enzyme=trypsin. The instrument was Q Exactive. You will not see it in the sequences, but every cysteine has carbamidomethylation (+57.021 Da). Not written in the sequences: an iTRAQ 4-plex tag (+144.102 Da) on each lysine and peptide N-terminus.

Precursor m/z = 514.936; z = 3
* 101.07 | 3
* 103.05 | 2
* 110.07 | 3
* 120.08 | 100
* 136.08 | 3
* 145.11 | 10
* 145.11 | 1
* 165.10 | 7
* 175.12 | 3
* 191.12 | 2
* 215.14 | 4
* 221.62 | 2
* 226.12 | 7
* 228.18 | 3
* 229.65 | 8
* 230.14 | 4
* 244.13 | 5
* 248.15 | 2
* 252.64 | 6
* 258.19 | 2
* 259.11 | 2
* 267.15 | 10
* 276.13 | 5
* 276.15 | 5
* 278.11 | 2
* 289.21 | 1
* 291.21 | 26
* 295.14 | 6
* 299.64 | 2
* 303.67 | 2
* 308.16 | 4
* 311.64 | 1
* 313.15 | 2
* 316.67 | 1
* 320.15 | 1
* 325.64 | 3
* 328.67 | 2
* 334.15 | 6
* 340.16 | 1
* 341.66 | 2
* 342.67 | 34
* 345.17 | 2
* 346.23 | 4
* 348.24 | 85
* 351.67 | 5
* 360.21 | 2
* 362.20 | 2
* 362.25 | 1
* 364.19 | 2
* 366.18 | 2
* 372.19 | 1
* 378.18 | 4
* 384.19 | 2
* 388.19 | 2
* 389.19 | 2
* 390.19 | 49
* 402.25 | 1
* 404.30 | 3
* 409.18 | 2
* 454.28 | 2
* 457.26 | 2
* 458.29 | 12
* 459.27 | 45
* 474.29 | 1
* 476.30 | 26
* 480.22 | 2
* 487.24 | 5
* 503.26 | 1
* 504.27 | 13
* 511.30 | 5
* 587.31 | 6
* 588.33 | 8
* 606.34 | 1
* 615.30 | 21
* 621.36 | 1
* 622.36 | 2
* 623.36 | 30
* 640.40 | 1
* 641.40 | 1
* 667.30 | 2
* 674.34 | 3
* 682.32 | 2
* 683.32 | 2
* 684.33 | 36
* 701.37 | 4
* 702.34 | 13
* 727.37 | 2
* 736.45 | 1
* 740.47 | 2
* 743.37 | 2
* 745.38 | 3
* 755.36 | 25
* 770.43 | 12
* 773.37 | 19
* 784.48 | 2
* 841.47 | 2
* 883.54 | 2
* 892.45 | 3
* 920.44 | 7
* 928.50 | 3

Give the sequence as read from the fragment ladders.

In neutral form, the 3+ precursor at m/z 514.936 has a mass of 1541.786 Da.

y series from the C-terminal end, starting value H2O + H+ (19.018):
y1 291.21: +272.19 = K(+144.10)
y2 348.24: +57.03 = G
y3 476.30: +128.06 = Q
y4 623.36: +147.06 = F
y5 770.43: +147.07 = F
y6 841.47: +71.04 = A
y7 928.50: +87.03 = S
The gap from the last y ion to the whole peptide (MH+) is 614.29, which corresponds to unidentified residues

b series, read from the N-terminus, starting from a proton (1.007):
b1 276.15: +275.14 = M with the terminal +144.10
b2 390.19: +114.04 = N
b3 487.24: +97.05 = P
b4 615.30: +128.06 = Q
b5 702.34: +87.04 = S
b6 773.37: +71.03 = A
b7 920.44: +147.07 = F

Spectrum assigned to MNPQSAFFQGK (calc. 1541.790 Da).

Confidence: high
Peak annotations: 101.07 -> imm Q, 120.08 -> imm F, 145.11 -> tag ion, 226.12 -> int PQ, 230.14 -> y3-NH3++, 248.15 -> a1, 276.13 -> int FQ, 276.15 -> b1, 291.21 -> y1, 295.14 -> int PQS-H2O, 303.67 -> y4-NH3++, 313.15 -> int PQS, 340.16 -> int NPQ, 348.24 -> y2, 362.20 -> a2, 384.19 -> int PQSA, 390.19 -> b2, 458.29 -> y3-H2O, 459.27 -> y3-NH3, 476.30 -> y3, 480.22 -> int FFQG, 487.24 -> b3, 587.31 -> a4, 606.34 -> y4-NH3, 615.30 -> b4, 623.36 -> y4, 674.34 -> a5, 684.33 -> b5-H2O, 702.34 -> b5, 745.38 -> a6, 755.36 -> b6-H2O, 770.43 -> y5, 773.37 -> b6, 841.47 -> y6, 892.45 -> a7, 920.44 -> b7, 928.50 -> y7